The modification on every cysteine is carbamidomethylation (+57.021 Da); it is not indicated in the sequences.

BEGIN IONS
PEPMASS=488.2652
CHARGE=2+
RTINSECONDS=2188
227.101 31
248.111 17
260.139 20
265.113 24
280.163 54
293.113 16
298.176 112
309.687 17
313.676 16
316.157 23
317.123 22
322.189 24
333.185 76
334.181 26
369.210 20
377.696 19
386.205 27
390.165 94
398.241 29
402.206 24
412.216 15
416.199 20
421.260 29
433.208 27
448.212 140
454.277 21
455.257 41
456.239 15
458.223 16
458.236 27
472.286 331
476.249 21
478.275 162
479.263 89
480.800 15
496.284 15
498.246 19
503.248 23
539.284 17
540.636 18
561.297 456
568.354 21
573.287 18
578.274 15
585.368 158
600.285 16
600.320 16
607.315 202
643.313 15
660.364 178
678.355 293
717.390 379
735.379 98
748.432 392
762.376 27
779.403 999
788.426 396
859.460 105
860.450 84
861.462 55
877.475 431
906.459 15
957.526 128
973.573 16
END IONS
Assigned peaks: 322.189 = y2 +FR | 421.260 = y3 +V | 478.275 = y4 +G | 607.315 = y5 +E | 678.355 = y6 +A | 779.403 = y7 +T | 298.176 = b3 +PVT | 369.210 = b4 +A | 762.376 = y7-NH3 | 860.450 = y8-H2O | 861.462 = y8-NH3 | 280.163 = b3-H2O | 479.263 = prec-H2O++ | 433.208 = int. EGVF
Matches:
1) PVTAEGVFR (secure)
Intensity explained: 35% | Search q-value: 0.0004 | Source protein: Glutamate dehydrogenase/leucine dehydrogenase (CCNA_02164, A0A0H3CBC2) | Position in protein: 148-156 | Protein's organism: Caulobacter vibrioides | Precursor neutral mass: 974.516 Da

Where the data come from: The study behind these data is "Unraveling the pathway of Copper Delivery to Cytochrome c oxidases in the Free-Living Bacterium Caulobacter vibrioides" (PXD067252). The sample was sourced from Caulobacter vibrioides NA1000. The sample: strain: NA1000; material: whole cells. The peptides come from proteins digested with trypsin. Instrument | timsTOF Pro.